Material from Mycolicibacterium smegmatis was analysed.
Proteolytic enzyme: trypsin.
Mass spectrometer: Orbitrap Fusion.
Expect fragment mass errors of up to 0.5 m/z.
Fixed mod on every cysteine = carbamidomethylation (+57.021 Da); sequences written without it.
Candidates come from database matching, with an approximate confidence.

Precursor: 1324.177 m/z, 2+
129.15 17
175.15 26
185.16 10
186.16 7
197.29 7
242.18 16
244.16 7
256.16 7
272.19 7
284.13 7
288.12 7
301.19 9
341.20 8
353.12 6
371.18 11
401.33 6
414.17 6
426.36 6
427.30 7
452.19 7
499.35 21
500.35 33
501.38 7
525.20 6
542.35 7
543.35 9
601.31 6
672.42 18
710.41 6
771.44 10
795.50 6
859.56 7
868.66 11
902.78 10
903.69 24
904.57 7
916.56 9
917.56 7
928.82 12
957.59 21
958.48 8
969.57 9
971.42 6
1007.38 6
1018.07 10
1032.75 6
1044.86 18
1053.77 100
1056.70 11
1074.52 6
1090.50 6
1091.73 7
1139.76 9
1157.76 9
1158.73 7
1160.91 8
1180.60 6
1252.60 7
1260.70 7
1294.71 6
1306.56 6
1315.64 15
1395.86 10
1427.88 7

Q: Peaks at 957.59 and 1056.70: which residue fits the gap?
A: gap=99.11; residue=valine (V); residue mass=99.07

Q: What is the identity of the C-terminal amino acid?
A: It is arginine (R).

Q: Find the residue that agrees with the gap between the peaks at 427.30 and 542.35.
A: The gap amounts to 115.05; the matching residue is aspartate (D) at residue mass 115.03.

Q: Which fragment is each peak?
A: y1 = 175.15; y2 = 288.12; y3 = 401.33; y4 = 500.35; y6 = 672.42; y7 = 771.44; y8 = 957.59; y9 = 1056.70; y10 = 1157.76; y11 = 1294.71; y12 = 1395.86; y15++ = 868.66; y17++ = 969.57; y19++ = 1053.77; b2 = 129.15; b3 = 242.18; b5 = 427.30; b6 = 542.35; b8 = 710.41; b13 = 1252.60; b21++ = 1074.52; b23++ = 1180.60; y14-H2O++ = 795.50; b4-NH3 = 353.12; b6-NH3 = 525.20; y21++ or y10-H2O = 1139.76; y4 isotope = 501.38; y8 isotope = 958.48; y10 isotope = 1158.73

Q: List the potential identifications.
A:
1) GALQGDPASDKPDTHTVWVGDVLIR 99%